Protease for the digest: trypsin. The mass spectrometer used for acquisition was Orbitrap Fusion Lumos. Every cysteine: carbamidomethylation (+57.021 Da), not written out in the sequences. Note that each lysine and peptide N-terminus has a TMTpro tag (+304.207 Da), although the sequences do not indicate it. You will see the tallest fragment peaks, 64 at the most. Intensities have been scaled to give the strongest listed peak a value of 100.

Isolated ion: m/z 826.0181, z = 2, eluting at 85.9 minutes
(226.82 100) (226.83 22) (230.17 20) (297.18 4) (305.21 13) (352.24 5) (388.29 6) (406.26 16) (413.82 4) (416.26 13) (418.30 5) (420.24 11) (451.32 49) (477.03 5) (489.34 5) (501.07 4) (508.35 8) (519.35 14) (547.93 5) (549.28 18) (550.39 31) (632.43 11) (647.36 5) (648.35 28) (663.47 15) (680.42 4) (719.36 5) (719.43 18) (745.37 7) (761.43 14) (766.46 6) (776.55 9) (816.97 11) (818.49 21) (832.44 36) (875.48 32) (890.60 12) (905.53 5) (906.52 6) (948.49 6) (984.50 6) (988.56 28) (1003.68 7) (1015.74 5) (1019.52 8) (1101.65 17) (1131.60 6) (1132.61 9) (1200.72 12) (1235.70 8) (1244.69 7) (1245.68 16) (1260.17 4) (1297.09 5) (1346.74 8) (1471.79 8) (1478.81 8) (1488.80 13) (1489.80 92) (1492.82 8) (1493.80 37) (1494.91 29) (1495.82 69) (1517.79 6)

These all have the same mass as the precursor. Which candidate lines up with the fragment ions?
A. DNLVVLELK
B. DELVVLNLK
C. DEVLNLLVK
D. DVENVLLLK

DEVLNLLVK, option C. Matched fragment ions of the b and y series: 4 for A, 6 for B, 14 for C and 5 for D.

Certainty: confident
Marked peaks: cleaved tag at 305.21 | b1 at 420.24 | y1 at 451.32 | b2 at 549.28 | y2 at 550.39 | b3 at 648.35 | y3 at 663.47 | b4 at 761.43 | y4 at 776.55 | b5 at 875.48 | y5 at 890.60 | b6 at 988.56 | y6 at 1003.68 | b7 at 1101.65 | b8 at 1200.72
Looks chimeric with: TLLADSLSELAGR/2 at m/z 825.47, with y4 at 416.26 | b2 at 519.35 | b3 at 632.43 | b5 at 818.49 | b6 at 905.53 | y11 at 1131.60 | y12 at 1244.69